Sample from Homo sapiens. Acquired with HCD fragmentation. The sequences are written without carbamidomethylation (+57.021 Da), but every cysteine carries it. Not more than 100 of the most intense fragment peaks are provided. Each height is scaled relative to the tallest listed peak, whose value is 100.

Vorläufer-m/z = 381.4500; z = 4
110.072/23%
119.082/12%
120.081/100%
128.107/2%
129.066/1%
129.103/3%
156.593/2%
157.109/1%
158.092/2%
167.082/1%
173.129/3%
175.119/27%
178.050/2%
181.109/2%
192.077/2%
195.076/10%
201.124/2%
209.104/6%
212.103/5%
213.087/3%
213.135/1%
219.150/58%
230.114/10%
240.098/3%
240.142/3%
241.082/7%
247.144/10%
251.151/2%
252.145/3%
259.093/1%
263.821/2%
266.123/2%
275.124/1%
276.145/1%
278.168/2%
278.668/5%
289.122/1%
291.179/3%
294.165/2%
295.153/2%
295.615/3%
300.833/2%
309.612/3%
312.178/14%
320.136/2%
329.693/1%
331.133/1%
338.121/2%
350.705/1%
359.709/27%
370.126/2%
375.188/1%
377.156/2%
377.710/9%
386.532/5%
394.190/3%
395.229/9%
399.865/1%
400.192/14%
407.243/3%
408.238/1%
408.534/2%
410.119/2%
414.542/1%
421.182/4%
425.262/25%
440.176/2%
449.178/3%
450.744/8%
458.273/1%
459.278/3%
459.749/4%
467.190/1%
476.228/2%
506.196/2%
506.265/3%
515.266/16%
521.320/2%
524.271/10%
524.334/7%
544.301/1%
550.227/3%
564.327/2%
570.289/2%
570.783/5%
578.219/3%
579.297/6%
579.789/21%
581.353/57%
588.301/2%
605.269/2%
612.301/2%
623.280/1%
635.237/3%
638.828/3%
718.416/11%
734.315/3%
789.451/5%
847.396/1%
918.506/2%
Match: FVTQEEAHGVLHR
Confidence: confident
Modifications: none; Formula: C67H103N21O20; Observed mass: 1521.771 Da; Order not shown by the fragments: F1-V2
Labelled peaks:
| m/z | ion |
|---|---|
| 120.081 | imm. F |
| 219.150 | a2 |
| 581.353 | y5 |
| 359.709 | y6 2+ |
| 175.119 | y1 |
| 425.262 | y3 |
| 110.072 | imm. H |
| 579.789 | y10-NH3 2+ |
| 515.266 | y9-H2O 2+ |
| 312.178 | y2 |
| 718.416 | y6 |
| 524.271 | y9 2+ |
| 230.114 | int TQ |
| 247.144 | b2 |
| 395.229 | y7 2+ |
| 450.744 | y8-H2O 2+ |
| 524.334 | y4 |
| 241.082 | int EE-H2O |
| 209.104 | int AH |
| 579.297 | y10-H2O 2+ |
| 789.451 | y7 |
| 212.103 | int TQ-H2O |
| 459.749 | y8 2+ |
| 173.129 | int VT-CO |
| 638.828 | y11 2+ |
| 291.179 | y5 2+ |
| 240.142 | y6 3+ |
| 407.243 | int HGVL |
| 564.327 | y5-NH3 |
| 181.109 | int AH-CO |
| 201.124 | int VT |
| 158.092 | y1-NH3 |
| 588.301 | y10 2+ |
| 251.151 | int LH |
| 156.593 | y2 2+ |
| 295.153 | y2-NH3 |
| 263.821 | y7 3+ |
| 266.123 | int AHG |
| 467.190 | int EEAH |
| 213.135 | y3 2+ |
| 259.093 | int EE |
| 157.109 | y1-H2O |
| 408.238 | y3-NH3 |